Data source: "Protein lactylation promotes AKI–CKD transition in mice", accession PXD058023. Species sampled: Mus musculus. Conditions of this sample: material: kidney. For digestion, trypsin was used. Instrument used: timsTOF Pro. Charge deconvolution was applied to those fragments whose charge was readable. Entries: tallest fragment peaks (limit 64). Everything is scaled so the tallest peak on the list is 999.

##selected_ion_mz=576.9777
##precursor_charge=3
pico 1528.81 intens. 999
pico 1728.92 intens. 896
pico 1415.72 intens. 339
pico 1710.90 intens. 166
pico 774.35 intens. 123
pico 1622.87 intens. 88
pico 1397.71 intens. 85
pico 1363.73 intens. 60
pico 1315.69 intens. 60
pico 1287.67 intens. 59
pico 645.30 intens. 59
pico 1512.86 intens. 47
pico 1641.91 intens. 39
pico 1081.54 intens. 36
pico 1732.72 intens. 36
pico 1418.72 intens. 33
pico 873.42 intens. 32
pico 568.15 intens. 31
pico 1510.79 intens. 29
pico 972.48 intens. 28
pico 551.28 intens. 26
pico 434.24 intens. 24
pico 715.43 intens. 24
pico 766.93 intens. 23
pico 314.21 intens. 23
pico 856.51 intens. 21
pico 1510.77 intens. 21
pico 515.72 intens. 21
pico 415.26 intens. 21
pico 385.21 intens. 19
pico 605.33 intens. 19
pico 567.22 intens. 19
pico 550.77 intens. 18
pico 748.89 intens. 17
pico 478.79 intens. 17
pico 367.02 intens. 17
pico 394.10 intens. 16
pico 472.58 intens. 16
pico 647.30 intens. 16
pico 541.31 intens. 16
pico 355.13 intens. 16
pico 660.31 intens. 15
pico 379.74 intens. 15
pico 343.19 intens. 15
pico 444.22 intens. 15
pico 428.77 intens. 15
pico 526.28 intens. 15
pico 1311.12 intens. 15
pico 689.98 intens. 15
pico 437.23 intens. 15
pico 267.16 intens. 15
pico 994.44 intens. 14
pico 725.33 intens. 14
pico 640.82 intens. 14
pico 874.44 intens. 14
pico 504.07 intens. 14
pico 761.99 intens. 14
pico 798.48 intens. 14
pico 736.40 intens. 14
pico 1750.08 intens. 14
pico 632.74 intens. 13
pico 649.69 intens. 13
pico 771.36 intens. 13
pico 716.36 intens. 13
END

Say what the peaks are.
b3 314.21; b4 415.26; b7++ 428.77; y11+++ 472.58; y9++ 550.77; y5 645.30; y6 774.35; b7 856.51; y7 873.42; y8 972.48; y11-H2O 1397.71; y11 1415.72; y12-H2O 1510.79; y12 1528.81; y13 1641.91; precursor 1728.92

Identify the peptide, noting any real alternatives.
SLLTK(hib)QVVEMETHK
Confidence: 0.85
Alternatives: none of these (prob. 0.15)